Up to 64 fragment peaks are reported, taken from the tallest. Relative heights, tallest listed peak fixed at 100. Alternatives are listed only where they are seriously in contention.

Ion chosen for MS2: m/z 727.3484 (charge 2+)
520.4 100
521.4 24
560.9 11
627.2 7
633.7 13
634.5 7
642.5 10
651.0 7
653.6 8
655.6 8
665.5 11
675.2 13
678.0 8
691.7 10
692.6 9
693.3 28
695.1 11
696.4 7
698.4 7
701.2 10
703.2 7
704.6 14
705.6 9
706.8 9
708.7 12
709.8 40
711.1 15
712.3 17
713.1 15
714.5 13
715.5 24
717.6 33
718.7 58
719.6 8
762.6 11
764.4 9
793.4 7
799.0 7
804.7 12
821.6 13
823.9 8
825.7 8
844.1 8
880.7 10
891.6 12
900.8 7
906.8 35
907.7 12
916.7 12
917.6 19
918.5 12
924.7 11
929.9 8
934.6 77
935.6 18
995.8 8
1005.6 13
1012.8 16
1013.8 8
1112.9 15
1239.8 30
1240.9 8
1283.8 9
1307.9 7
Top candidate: GIDYNEEIPFEK
ID confidence: near certain
PTMs: none; Formula: C66H96N14O23; Precursor mass error: +3.4 ppm; Matched intensity: 40%; Cleavages seen: 7 of 11; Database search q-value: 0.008; Neutral mass: 1452.682 Da
Peak annotations: 520.4 y4 | 762.6 y6 | 891.6 y7 | 1005.6 y8 | 1283.8 y10 | 642.5 y10(2+) | 821.6 b7 | 934.6 b8 | 1307.9 b11 | 916.7 b8-H2O | 917.6 b8-NH3 | 633.7 y5 or y10-H2O(2+) | 718.7 parent-H2O(2+) | 521.4 y4 13C | 918.5 b8-NH3 13C | 935.6 b8 13C

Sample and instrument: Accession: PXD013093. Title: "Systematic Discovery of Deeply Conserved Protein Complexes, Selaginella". Species of origin: Selaginella moellendorffii. Sample details: run type: fraction series; material: green tissue; extract: native protein extract, size exclusion chromatography; fraction: SEC fraction 05. Proteins were digested with trypsin. Recorded on Orbitrap Fusion Lumos. The fragment scans are low resolution (about ±0.5 m/z).